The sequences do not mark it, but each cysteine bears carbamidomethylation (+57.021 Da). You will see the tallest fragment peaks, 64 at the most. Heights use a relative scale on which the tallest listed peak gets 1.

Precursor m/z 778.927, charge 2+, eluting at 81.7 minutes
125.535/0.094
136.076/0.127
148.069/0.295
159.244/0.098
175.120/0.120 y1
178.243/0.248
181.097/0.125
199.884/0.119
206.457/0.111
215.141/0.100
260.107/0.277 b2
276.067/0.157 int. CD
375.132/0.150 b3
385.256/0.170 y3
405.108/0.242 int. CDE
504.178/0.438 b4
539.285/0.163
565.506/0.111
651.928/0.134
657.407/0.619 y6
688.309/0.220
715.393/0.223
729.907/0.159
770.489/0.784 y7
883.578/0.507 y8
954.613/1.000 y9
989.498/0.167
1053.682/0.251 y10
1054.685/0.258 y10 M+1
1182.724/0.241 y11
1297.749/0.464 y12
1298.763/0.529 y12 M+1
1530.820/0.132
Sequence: VCDEVAIIGSKPLR
Confidence in the match: 0.99
Other possibilities: none
Modified residues: only the fixed ones
Calculated monoisotopic mass: 1555.8392 Da
Intensity explained: 70%
Backbone bonds with an ion: 9 of 13
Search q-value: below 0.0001
Observed mass: 1555.839 Da
Order not shown by the fragments: V1-C2, G9-K11, P12-L13

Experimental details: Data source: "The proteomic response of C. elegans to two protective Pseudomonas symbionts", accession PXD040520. In terms of species, the sample is from Caenorhabditis elegans. Conditions of this sample: material: whole body; genotype: wild type; treatment: Escherichia coli OP50 (control); time: 12 h post L4 (young adult); medium: peptone-free medium plates. Cleavage enzyme: trypsin. Which instrument and fragmentation? Orbitrap Fusion Lumos and HCD.